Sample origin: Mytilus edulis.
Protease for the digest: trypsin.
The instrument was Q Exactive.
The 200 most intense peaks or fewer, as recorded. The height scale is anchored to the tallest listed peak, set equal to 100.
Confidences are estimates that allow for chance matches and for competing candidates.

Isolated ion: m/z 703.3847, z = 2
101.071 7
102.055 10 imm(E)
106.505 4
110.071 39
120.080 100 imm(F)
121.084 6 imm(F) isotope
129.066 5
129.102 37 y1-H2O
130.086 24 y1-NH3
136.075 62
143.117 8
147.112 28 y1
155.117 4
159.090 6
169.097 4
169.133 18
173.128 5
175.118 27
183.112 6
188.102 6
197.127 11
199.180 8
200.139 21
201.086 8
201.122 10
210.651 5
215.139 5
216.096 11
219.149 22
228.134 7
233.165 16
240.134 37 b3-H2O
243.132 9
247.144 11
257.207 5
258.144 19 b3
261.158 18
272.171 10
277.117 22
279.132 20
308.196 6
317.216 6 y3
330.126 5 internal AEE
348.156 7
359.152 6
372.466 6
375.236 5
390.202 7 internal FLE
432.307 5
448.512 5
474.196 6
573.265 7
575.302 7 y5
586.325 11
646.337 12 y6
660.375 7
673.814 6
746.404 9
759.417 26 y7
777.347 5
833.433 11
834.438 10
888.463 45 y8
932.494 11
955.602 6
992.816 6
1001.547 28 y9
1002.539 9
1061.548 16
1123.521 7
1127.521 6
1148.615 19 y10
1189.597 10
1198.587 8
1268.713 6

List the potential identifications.
GSIFLELAEEAVK - 99%

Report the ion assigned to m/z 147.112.
The m/z 147.112 peak is y1, meaning the last residue (K), charge 1+.

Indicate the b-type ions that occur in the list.
b3.